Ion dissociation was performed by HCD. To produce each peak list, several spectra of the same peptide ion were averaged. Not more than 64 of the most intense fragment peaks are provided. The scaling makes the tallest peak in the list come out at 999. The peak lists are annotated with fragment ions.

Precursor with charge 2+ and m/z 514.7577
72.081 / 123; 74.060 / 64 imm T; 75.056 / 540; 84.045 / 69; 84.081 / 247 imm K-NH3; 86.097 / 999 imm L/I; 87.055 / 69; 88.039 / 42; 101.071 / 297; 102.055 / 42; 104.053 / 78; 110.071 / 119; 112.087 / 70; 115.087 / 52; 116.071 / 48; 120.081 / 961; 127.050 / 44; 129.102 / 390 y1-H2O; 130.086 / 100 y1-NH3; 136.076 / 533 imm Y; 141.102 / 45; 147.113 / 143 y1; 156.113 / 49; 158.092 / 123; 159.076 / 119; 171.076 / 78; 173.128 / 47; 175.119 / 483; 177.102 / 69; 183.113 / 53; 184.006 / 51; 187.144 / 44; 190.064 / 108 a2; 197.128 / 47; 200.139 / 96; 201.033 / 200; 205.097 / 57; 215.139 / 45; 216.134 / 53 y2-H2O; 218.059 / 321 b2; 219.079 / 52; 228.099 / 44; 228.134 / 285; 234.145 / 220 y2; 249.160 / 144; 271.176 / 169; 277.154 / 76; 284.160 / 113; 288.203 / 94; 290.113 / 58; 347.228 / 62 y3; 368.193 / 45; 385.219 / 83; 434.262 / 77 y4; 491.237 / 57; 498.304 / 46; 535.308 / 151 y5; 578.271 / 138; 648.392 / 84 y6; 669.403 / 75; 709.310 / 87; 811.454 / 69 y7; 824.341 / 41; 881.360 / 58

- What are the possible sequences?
  GC[+57.0215]YITSLSK
Estimated confidence: 0.99
Could also be: none found

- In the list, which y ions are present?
  y1, y2, y3, y4, y5, y6 and y7.